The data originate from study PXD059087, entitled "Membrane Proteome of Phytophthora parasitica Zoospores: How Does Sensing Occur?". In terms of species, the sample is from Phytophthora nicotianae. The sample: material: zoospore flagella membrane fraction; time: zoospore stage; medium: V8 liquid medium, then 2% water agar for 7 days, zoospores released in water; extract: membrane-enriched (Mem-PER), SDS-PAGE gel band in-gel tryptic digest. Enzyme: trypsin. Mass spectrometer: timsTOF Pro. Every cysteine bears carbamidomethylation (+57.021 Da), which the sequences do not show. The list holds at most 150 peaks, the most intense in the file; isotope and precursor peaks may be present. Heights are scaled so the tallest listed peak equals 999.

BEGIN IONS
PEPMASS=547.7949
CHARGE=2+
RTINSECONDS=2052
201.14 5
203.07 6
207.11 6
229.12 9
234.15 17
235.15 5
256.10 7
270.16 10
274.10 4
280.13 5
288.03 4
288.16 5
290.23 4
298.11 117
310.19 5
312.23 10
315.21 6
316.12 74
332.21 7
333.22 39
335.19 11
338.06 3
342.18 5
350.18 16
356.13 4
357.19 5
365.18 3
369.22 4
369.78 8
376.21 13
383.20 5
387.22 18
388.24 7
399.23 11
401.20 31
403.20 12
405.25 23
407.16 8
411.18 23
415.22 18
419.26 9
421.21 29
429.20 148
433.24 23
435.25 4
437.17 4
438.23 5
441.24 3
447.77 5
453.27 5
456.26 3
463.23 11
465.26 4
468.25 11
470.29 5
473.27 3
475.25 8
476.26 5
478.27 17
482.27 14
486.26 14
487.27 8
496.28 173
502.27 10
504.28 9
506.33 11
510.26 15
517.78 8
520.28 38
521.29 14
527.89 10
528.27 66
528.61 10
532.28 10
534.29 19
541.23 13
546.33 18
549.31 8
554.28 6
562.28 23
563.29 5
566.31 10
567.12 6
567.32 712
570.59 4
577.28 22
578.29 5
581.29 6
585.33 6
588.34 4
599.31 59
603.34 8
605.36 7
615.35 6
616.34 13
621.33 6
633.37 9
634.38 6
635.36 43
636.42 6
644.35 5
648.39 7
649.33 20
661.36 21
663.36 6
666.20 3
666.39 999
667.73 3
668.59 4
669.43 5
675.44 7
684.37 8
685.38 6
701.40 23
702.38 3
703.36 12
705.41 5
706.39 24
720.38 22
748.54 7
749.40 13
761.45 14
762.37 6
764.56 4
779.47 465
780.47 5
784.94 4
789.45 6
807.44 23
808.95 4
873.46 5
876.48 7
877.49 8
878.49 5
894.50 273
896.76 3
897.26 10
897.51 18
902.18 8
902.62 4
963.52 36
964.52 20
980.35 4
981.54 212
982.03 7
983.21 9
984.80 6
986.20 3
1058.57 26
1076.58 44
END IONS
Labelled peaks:
229.12  internal-DL
234.15  y2
235.15  y2 iso1
298.11  b3-H2O
315.21  y3-H2O
333.22  y3
399.23  internal-DLVA
401.20  a4
415.22  internal-SDLV
421.21  internal-AYVS
429.20  b4
433.24  internal-VAYV
478.27  y4-H2O
482.27  y9-H2O^2
496.28  y4
510.26  b5-H2O
528.27  b5
567.32  y5
581.29  b6-H2O
599.31  b6
666.39  y6
761.45  y7-H2O
762.37  b7
779.47  y7
780.47  y7 iso1
876.48  y8-H2O
894.50  y8
963.52  y9-H2O
964.52  y9-H2O iso1
981.54  y9
Peptide: [Acetyl]-ASDLVAYVSK (confidence 0.99)
Modified residues: acetylation on the N-terminus; Elemental formula: C49H79N11O17; Monoisotopic mass: 1093.5655 Da; Protein's organism: Phytophthora nicotianae; Order not shown by the fragments: S9-K10